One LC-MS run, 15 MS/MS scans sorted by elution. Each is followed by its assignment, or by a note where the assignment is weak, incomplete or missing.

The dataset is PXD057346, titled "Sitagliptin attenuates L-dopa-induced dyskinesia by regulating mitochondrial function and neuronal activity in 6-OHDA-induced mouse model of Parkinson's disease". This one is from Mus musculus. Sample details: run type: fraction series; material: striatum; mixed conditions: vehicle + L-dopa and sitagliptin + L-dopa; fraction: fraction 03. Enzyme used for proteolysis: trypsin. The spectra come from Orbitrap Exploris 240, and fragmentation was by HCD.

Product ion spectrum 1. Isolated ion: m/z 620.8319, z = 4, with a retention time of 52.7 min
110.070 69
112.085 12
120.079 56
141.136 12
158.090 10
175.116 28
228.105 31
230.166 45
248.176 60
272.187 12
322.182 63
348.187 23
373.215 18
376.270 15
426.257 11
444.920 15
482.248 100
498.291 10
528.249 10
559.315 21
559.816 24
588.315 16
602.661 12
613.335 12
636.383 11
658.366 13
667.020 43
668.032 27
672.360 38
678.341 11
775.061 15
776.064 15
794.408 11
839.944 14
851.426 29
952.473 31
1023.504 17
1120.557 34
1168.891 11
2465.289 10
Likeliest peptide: (+229.16)-HDGRLVARPEPATGFT(-18.01)LEFR (doubtful, 30%) or (+229.16)-HDGRLVARPEPATGFTLE(-18.01)FR (doubtful, 10%)
Ions assigned (first sequence):
  110.070 imm(H)
  112.085 imm(R-NH3)
  120.079 imm(F)
  158.090 y1-NH3
  175.116 y1
  230.166 cleaved tag
  322.182 y2
  348.187 b4++
  482.248 b2
  559.315 b8-NH3++
  559.816 b8-NH3++ iso1
  667.020 y18+++
  672.360 b10-NH3++
  678.341 b4-NH3
  794.408 y6
  851.426 y7
  952.473 y8
  1023.504 y9
  1120.557 y10

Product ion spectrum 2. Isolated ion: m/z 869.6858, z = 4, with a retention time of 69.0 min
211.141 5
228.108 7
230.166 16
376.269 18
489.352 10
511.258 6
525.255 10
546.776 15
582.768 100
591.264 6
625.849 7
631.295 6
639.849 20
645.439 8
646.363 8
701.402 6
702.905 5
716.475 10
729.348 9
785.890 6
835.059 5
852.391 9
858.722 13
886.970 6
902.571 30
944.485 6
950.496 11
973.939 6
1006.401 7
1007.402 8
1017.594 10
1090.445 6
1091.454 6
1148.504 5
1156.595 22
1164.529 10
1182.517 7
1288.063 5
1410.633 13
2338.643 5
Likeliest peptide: (+229.16)-NSFERGEDPLVDDQNERDIN(+0.98)SVAGVLK(+229.16) (leaning, 70%) or (+229.16)-NSFERGEDPLVDDQN(+0.98)ERDINSVAGVLK(+229.16) (doubtful, 15%)
Ions assigned (first sequence):
  211.141 int(PL)
  230.166 cleaved tag
  376.269 y1
  489.352 y2
  525.255 b7++
  582.768 b8++
  631.295 b9++
  645.439 y4
  701.402 y11++
  716.475 y5
  852.391 b13++
  858.722 b20+++
  886.970 y14++
  902.571 y7
  944.485 y15++
  1017.594 y8
  1156.595 y19++
  1164.529 b8

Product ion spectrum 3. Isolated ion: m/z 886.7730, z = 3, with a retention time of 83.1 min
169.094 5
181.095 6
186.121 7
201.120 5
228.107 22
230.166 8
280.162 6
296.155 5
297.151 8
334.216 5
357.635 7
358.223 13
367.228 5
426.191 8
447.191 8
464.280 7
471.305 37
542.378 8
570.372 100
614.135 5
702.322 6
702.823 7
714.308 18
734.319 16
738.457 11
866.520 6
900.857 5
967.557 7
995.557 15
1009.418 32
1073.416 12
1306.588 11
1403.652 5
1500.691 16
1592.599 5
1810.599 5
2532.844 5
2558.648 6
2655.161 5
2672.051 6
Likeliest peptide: (+229.16)-GAIVPAQEVPPPTVPM(+15.99)DYSW(+31.99)AR (doubtful, 35%)
Ions assigned:
  169.094 int(PA)
  201.120 int(TV)
  230.166 cleaved tag
  296.155 int(PPT)
  297.151 int(PAQ)
  358.223 b2
  426.191 int(PAQE)
  447.191 y3-NH3
  471.305 b3
  542.378 a4
  570.372 b4
  702.322 y12-CH4SO++
  702.823 y12-CH4SO++ iso1
  714.308 y5
  734.319 y12++
  738.457 b6
  866.520 b7
  967.557 a8
  995.557 b8
  1009.418 y8-CH4SO
  1073.416 y8
  1306.588 y11-CH4SO
  1500.691 y13-CH4SO

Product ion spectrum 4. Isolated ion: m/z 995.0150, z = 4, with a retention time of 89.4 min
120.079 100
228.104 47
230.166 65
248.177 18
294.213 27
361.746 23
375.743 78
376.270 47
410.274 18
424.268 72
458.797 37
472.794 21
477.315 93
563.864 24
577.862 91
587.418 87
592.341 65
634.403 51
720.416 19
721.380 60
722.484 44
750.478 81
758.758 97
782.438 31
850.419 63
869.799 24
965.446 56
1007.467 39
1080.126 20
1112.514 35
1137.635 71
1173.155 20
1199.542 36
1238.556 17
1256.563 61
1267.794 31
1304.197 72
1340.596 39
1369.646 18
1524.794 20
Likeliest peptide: (+229.16)-K(+229.16)YPPPLIPPRGEVNAADAFDIGSFDEEDTK(+229.16) picked at isotope +1 (confident, 99%)
Formula: C172[13C]12H282N39[15N]3O55
Backbone bonds with an ion: 19 of 29
Order taken from the database: P5-L6, P8-A16, F19-D20
Ions assigned:
  120.079 imm(F)
  230.166 cleaved tag
  294.213 b1++
  375.743 b2++
  376.270 y1
  424.268 b3++
  472.794 b4++
  477.315 y2
  577.862 b6++
  587.418 b1
  592.341 y3
  634.403 b7++
  720.416 b16+++
  721.380 y4
  722.484 a2
  750.478 b2
  758.758 b17+++
  782.438 b18+++
  850.419 y5
  869.799 b20+++
  965.446 y6
  1080.126 b16++
  1112.514 y7
  1137.635 b17++
  1173.155 b18++
  1199.542 y8
  1238.556 y9-H2O
  1256.563 y9
  1267.794 b7
  1304.197 b20++
  1369.646 y10

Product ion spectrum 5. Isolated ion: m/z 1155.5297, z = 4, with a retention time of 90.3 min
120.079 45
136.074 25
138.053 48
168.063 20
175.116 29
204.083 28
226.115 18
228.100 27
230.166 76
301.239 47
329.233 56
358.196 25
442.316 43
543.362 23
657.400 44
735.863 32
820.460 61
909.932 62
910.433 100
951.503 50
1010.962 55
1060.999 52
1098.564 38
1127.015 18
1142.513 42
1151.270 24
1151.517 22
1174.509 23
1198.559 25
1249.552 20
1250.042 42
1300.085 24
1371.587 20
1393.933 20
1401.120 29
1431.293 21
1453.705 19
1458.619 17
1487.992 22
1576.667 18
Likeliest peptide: (+229.16)-VLTNYMFPQQPRGDEDFQSDSDSFNPTLWEEQRQQR picked at isotope +1 (fairly confident, 90%)
Formula: C198[13C]4H298N55[15N]O67S
Backbone bonds with an ion: 15 of 35
Order taken from the database: P8-D14, E15-D16, F17-Q18, S19-D20, S21-D22, S23-N25, P26-E31, Q32-Q35
Ions assigned:
  120.079 imm(F)
  136.074 imm(Y)
  175.116 y1
  226.115 int(PQ)
  230.166 cleaved tag
  301.239 a1
  329.233 b1
  358.196 y5++
  442.316 b2
  543.362 b3
  657.400 b4
  735.863 y11++
  820.460 b5
  909.932 y14++
  910.433 y14++ iso1
  951.503 b6
  1010.962 y16++
  1060.999 b16++
  1098.564 b7
  1142.513 y8-NH3
  1198.559 b18++
  1249.552 y20++
  1371.587 y22++
  1453.705 y11-NH3

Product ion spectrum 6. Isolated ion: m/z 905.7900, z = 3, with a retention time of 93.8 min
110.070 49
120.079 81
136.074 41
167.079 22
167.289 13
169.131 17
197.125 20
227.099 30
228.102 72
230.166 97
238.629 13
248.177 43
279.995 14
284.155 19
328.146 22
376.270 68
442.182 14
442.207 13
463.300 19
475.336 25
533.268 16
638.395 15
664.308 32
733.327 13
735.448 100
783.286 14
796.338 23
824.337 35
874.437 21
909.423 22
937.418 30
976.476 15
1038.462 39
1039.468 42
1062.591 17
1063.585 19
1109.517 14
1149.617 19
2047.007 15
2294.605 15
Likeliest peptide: (+229.16)-ESSMC(+57.02)LTPSFPVSPETPYVK(+229.16) picked at isotope +1 (confident, 99%)
Formula: C116[13C]8H194N24[15N]2O37S2
Backbone bonds with an ion: 11 of 19
Order taken from the database: E1-S3, P8-V12, P14-T16
Ions assigned:
  120.079 imm(F)
  136.074 imm(Y)
  169.131 int(PV-CO)
  197.125 int(PV)
  227.099 int(PE)
  230.166 cleaved tag
  284.155 int(PVS)
  328.146 int(PET)
  376.270 y1
  475.336 y2
  533.268 b3
  638.395 y3
  664.308 b4
  735.448 y4
  796.338 a5
  824.337 b5
  909.423 a6
  937.418 b6
  1038.462 b7
  1039.468 b7 iso1
  1062.591 y7
  1063.585 y7 iso1
  1149.617 y8

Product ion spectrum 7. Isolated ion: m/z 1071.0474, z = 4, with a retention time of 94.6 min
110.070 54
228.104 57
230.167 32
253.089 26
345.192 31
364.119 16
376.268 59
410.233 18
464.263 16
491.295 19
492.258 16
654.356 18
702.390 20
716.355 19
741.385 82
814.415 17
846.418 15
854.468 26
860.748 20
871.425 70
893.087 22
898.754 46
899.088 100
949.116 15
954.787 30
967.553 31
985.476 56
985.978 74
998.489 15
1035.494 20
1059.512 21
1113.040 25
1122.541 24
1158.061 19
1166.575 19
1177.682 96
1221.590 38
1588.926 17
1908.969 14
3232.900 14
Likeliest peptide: (+229.16)-DFPIANGDRQSPVDIDTATAQHDPALQPLLISYDK(+229.16) picked at isotope +1 (fairly confident, 85%)
Formula: C184[13C]8H301N47[15N]2O61
Backbone bonds with an ion: 16 of 34
Order taken from the database: P3-I4, A5-D8, R9-D14, I15-D16, T17-Q21, H22-D23, P24-A25, L26-Q27, P28-L29
Ions assigned:
  110.070 imm(H)
  230.167 cleaved tag
  253.089 int(HD)
  345.192 b1
  376.268 y1
  410.233 int(PALQ)
  464.263 a2
  491.295 y2
  492.258 b2
  654.356 y3
  702.390 b4
  741.385 y4
  854.468 y5
  871.425 b14++
  898.754 b23+++
  899.088 b23+++ iso1
  954.787 b25+++
  967.553 y6
  985.476 b16++
  985.978 b16++ iso1
  1059.512 b8
  1113.040 b19-H2O++
  1177.682 y8
  1221.590 b21++

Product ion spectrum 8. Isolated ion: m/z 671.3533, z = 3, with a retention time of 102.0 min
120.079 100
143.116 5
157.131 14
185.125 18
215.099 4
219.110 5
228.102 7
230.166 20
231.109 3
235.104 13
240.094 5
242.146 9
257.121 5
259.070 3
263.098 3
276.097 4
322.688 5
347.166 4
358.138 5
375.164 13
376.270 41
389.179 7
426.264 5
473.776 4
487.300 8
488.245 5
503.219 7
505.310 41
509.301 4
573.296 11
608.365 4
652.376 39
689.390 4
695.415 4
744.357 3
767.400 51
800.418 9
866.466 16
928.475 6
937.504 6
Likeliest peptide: ALLQM(+15.99)VQQFAVDFEK(+229.16) (confident, 99%)
Formula: C89[13C]4H147N20[15N]O26S
Precursor error: -13.4 ppm
Backbone bonds with an ion: 11 of 14
Order taken from the database: A1-L2, L3-Q4, V6-Q7
Ions assigned:
  120.079 imm(F)
  157.131 a2
  185.125 b2
  215.099 int(VD)
  219.110 int(FA)
  230.166 cleaved tag
  235.104 int(DF-CO)
  242.146 int(LQ)
  257.121 int(QQ)
  263.098 int(DF)
  276.097 int(QM(+15.99))
  347.166 int(QFA)
  375.164 int(QM(+15.99)V)
  376.270 y1
  389.179 int(LQM(+15.99))
  426.264 b4
  487.300 y2-H2O
  488.245 int(LQM(+15.99)V)
  503.219 int(QM(+15.99)VQ)
  505.310 y2
  509.301 b5-CH4SO
  573.296 b5
  608.365 b6-CH4SO
  652.376 y3
  767.400 y4
  800.418 b7
  866.466 y5
  928.475 b8
  937.504 y6

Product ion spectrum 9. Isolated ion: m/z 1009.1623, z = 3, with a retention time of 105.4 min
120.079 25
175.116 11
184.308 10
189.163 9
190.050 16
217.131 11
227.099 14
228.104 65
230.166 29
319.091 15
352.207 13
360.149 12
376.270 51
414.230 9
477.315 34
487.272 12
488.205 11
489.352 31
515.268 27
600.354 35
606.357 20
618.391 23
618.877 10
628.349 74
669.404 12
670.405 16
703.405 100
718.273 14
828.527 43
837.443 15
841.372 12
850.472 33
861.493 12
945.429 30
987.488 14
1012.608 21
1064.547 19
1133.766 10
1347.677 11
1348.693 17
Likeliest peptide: MRNIIPFDQM(+15.99)TIDDLNEIFPETK(+229.16) (fairly confident, 90%)
Formula: C131[13C]4H214N31[15N]O42S2
Precursor error: -16.1 ppm
Backbone bonds with an ion: 8 of 22
Order taken from the database: M1-I4, P6-D8, Q9-I18
Ions assigned:
  120.079 imm(F)
  230.166 cleaved tag
  352.207 y4++
  360.149 int(PFD)
  376.270 y1
  477.315 y2
  487.272 a4
  488.205 int(PFDQ)
  515.268 b4
  600.354 a5
  606.357 y3
  628.349 b5
  703.405 y4
  850.472 y5
  987.488 b8

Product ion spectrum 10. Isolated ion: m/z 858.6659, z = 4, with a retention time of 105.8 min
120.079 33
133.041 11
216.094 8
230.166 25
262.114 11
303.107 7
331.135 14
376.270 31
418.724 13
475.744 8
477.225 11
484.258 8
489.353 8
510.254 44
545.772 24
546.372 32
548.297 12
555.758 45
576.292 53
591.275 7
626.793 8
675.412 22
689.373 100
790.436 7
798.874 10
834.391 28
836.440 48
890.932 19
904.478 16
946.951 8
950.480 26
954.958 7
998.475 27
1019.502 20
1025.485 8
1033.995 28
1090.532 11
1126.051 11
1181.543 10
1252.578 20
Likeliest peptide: (+229.16)-SC(+57.02)VLFNC(+57.02)AALASQIAAEQNLDNDEGLK(+229.16) with a sodium ion in place of a proton (+21.982 Da); the site is not settled (fairly confident, 90%)
Ions assigned:
  120.079 imm(F)
  133.041 imm(C(cam))
  216.094 int(SQ)
  230.166 cleaved tag
  262.114 int(FN)
  303.107 int(C(+57.02)AA)
  376.270 y1
  477.225 b2
  489.353 y2
  510.254 y7++
  546.372 y3
  548.297 a3
  576.292 b3
  675.412 y4
  689.373 b4
  790.436 y5
  798.874 y12++
  834.391 y13++
  836.440 b5
  890.932 y14++
  904.478 y6
  950.480 b6
  954.958 y15++
  998.475 y16++
  1019.502 y7
  1025.485 y17-NH3++
  1033.995 y17++
  1090.532 y18++
  1126.051 y19++
  1181.543 b8
  1252.578 b9

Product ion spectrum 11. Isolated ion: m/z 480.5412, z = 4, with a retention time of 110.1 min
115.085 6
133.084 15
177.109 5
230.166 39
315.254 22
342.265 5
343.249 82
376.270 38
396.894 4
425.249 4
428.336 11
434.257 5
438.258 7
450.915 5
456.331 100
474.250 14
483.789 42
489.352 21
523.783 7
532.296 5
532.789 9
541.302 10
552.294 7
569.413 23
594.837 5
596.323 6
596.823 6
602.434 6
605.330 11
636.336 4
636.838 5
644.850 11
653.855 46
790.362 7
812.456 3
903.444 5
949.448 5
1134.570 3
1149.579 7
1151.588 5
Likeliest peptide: (+229.16)-IIIPQDVGLTILK(+229.16) with a calcium ion in place of two protons (+37.947 Da); the site is not settled (fairly confident, 90%)
Ions assigned:
  230.166 cleaved tag
  315.254 a1
  343.249 b1
  376.270 y1
  428.336 a2
  456.331 b2
  489.352 y2
  569.413 b3
  602.434 y3

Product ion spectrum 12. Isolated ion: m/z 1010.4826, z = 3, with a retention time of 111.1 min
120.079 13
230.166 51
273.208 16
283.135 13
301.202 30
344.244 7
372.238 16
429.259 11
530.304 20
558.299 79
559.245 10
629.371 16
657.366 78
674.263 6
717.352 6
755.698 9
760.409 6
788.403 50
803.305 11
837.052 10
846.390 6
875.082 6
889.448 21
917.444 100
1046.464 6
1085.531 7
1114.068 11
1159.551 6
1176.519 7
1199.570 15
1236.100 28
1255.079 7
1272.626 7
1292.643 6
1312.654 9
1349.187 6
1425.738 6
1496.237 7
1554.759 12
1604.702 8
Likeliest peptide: (+229.16)-AAGEVMEPANLLAEEK(+229.16)DEDLLFE + a calcium ion in place of two protons (+37.947 Da) (site open) (fairly confident, 90%)
Ions assigned:
  120.079 imm(F)
  230.166 cleaved tag
  273.208 a1
  283.135 int(PAN)
  301.202 b1
  344.244 a2
  372.238 b2
  429.259 b3
  530.304 a4
  558.299 b4
  629.371 a5
  657.366 b5
  674.263 y5
  717.352 int(K(+229.16)DED)
  760.409 a6
  788.403 b6
  803.305 y6
  889.448 a7
  917.444 b7
  1085.531 b9
  1114.068 b17++
  1199.570 b10
  1236.100 b19++
  1292.643 b20++
  1312.654 b11
  1349.187 b21++
  1425.738 b12
  1604.702 y11

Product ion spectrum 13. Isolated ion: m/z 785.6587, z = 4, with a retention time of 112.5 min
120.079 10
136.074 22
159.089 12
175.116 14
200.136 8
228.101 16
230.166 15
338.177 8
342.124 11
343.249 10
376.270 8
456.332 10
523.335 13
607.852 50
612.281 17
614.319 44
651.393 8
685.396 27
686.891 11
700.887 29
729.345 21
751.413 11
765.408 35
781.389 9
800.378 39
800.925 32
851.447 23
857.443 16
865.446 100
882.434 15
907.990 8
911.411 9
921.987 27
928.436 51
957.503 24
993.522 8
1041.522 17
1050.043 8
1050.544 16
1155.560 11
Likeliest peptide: (+229.16)-LLNN(+0.98)GDK(+229.16)WEAEIAANIQADYLYR (fairly confident, 85%) or (+229.16)-LLN(+0.98)NGDK(+229.16)WEAEIAANIQADYLYR (doubtful, 10%)
Formula: C136[13C]8H221N33[15N]2O43
Precursor error: -10.6 ppm
Backbone bonds with an ion: 19 of 22
Order taken from the database: N3-N4, G5-D6, Y20-L21
Ions assigned (first sequence):
  136.074 imm(Y)
  159.089 imm(W)
  175.116 y1
  230.166 cleaved tag
  338.177 y2
  343.249 b1
  456.332 b2
  607.852 b7++
  614.319 y4
  685.396 b4
  700.887 b8++
  729.345 y5
  765.408 b9++
  800.378 y6
  800.925 b10++
  857.443 b6
  865.446 b11++
  911.411 y7-NH3
  921.987 b12++
  928.436 y7
  957.503 b13++
  1041.522 y8
  1050.043 b15++
  1050.544 b15++ iso1
  1155.560 y9

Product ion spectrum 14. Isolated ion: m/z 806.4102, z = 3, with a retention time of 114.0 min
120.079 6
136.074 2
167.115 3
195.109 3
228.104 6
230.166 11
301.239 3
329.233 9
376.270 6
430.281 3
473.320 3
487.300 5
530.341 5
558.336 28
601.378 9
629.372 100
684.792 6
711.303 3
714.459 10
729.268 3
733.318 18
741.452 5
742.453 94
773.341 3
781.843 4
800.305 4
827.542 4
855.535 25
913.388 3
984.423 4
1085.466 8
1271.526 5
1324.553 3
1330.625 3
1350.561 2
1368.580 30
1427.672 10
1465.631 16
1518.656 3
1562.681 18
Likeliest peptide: (+229.16)-VTGAALIPPPGETALASLGQASE with a calcium ion in place of two protons (+37.947 Da); the site is not settled (fairly confident, 90%)
Ions assigned:
  167.115 int(PP-CO)
  195.109 int(PP)
  230.166 cleaved tag
  301.239 a1
  329.233 b1
  430.281 b2
  487.300 b3
  530.341 a4
  558.336 b4
  601.378 a5
  629.372 b5
  714.459 a6
  729.268 y7
  742.453 b6
  800.305 y8
  827.542 a7
  855.535 b7
  913.388 y9
  984.423 y10
  1085.466 y11
  1271.526 y13
  1350.561 y14-H2O
  1368.580 y14
  1465.631 y15
  1562.681 y16

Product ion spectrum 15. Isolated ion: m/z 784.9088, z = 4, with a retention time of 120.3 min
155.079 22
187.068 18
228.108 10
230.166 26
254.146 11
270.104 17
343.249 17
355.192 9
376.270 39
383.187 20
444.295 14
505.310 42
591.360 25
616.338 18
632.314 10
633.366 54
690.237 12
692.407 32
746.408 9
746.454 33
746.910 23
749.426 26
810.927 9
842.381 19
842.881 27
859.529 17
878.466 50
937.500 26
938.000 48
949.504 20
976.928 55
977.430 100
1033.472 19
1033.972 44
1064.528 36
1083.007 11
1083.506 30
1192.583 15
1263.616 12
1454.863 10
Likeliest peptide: (+229.16)-ITFTGEADQAPGVEPGDIVLLLQEK(+229.16) with a calcium ion in place of two protons (+37.947 Da); the site is not settled (fairly confident, 90%)
Ions assigned:
  155.079 int(PG)
  187.068 int(GE)
  230.166 cleaved tag
  254.146 int(PGV)
  270.104 int(PGD)
  343.249 b1
  376.270 y1
  383.187 int(PGDI)
  444.295 b2
  505.310 y2
  591.360 b3
  616.338 y3-NH3
  633.366 y3
  692.407 b4
  746.454 y4
  749.426 b5
  810.927 y12++
  859.529 y5
  878.466 b6
  937.500 y15++
  938.000 y15++ iso1
  949.504 b7
  1064.528 b8
  1192.583 b9
  1263.616 b10